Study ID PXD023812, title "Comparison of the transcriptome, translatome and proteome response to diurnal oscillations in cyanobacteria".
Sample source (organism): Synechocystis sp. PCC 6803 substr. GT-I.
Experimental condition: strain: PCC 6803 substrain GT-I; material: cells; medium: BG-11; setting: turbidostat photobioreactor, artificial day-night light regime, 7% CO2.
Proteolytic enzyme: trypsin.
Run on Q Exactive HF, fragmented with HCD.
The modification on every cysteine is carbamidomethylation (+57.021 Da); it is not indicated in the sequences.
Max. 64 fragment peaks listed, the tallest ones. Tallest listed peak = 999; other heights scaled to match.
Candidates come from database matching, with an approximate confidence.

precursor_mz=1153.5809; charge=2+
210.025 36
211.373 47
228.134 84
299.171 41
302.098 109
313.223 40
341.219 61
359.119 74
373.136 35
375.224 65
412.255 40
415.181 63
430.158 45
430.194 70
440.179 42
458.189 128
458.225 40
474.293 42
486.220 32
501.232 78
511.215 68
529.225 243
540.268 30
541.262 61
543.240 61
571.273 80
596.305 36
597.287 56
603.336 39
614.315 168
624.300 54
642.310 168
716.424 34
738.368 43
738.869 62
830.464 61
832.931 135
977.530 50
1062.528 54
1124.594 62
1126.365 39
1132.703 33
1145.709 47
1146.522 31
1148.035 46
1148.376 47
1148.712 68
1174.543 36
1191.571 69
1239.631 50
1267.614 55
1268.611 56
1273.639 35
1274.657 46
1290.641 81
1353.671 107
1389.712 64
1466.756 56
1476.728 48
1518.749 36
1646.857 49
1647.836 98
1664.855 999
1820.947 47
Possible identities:
1) IAN[Deamidated]DAGVPTLNDFFNLEVVEK: leaning
Precursor neutral mass: 2305.147 Da
Matched peaks:
210.025 36 n/a
211.373 47 n/a
228.134 84 internal LN
299.171 41 n/a
302.098 109 internal AN[Deamidated]D
313.223 40 n/a
341.219 61 n/a
359.119 74 internal N[Deamidated]DAG
373.136 35 internal AN[Deamidated]DA
375.224 65 y3
412.255 40 n/a
415.181 63 b4
430.158 45 n/a
430.194 70 n/a
440.179 42 n/a
458.189 128 n/a
458.225 40 a5
474.293 42 y4
486.220 32 b5
501.232 78 n/a
511.215 68 n/a
529.225 243 n/a
540.268 30 n/a
541.262 61 internal PTLND
543.240 61 b6
571.273 80 n/a
596.305 36 n/a
597.287 56 n/a
603.336 39 y5
614.315 168 a7
624.300 54 b7-H2O
642.310 168 b7
716.424 34 y6
738.368 43 n/a
738.869 62 n/a
830.464 61 y7
832.931 135 y14++
977.530 50 y8
1062.528 54 n/a
1124.594 62 y9
1126.365 39 n/a
1132.703 33 n/a
1145.709 47 n/a
1146.522 31 n/a
1148.035 46 n/a
1148.376 47 n/a
1148.712 68 n/a
1174.543 36 n/a
1191.571 69 n/a
1239.631 50 y10
1267.614 55 n/a
1268.611 56 n/a
1273.639 35 n/a
1274.657 46 n/a
1290.641 81 n/a
1353.671 107 y11
1389.712 64 n/a
1466.756 56 y12
1476.728 48 n/a
1518.749 36 n/a
1646.857 49 y14-H2O
1647.836 98 y14-NH3
1664.855 999 y14
1820.947 47 y16